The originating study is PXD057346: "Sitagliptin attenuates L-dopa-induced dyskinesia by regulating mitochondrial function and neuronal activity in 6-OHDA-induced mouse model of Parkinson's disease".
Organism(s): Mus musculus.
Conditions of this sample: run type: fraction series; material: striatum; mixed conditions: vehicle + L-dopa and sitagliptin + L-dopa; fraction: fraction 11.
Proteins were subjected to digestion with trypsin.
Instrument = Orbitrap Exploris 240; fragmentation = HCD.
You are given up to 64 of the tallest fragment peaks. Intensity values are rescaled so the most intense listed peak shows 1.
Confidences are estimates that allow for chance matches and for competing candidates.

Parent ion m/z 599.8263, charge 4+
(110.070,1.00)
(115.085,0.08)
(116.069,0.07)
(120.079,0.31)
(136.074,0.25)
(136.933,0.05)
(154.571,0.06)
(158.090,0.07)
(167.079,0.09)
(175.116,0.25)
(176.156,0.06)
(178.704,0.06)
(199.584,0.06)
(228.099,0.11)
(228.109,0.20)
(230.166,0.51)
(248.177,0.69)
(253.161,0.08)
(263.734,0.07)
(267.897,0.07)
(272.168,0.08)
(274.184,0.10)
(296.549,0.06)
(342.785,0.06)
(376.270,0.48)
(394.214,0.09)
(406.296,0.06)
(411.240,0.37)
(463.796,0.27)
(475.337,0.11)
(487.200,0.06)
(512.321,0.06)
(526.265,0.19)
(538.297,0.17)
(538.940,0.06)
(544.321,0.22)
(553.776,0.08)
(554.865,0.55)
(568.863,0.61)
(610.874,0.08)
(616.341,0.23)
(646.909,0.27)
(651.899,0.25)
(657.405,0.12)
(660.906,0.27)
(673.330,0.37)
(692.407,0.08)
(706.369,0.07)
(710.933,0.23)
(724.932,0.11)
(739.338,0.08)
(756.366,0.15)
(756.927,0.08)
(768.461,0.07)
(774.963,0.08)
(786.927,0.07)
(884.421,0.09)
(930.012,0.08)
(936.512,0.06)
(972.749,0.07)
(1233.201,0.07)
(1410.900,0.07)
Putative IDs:
* (+229.16)-VSGALIRPLPSQQM(+15.99)FDHVR, confident, 99%
Chemical formula: C103[13C]4H175N30[15N]O29S
Organism: Mus musculus
Order not shown by the fragments: V1-A4, I6-R7, P10-S11, Q13-M14
Assigned peaks: 175.116: y1, 274.184: y2, 411.240: y3, 526.265: y4, 673.330: y5, 544.321: b4, 657.405: b5, 463.796: b7^2, 512.321: b8^2, 568.863: b9^2, 660.906: b11^2, 724.932: b12^2, 158.090: y1-NH3, 394.214: y3-NH3, 756.366: y6-CH4SO, 884.421: y7-CH4SO, 651.899: b11-H2O^2, 110.070: imm H, 120.079: imm F, 230.166: cleaved tag